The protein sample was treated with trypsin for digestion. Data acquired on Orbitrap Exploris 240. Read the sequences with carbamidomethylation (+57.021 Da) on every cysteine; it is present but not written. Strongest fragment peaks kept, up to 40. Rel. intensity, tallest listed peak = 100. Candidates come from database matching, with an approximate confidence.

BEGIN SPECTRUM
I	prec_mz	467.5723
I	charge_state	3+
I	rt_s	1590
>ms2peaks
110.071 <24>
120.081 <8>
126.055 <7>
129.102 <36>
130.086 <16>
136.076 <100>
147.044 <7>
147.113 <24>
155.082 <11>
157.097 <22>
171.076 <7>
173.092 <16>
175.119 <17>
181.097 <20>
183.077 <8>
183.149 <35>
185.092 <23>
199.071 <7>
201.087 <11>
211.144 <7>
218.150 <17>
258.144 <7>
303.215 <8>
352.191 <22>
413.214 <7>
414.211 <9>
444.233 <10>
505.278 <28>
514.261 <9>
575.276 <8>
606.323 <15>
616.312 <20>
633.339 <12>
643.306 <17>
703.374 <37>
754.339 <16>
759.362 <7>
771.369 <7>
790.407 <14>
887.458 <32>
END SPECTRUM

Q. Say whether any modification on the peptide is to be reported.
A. Modifications to report: none.

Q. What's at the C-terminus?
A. Lysine, written K.

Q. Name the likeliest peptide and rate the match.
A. {"ESSPIPSPTSDRK": "99%"}

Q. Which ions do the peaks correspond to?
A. 703.37 [y6], 129.10 [y1-H2O], 887.46 [y8], 505.28 [y4], 147.11 [y1], 352.19 [y6 2+], 130.09 [y1-NH3], 606.32 [y5], 790.41 [y7], 444.23 [y8 2+], 303.22 [y2], 199.07 [b2-H2O]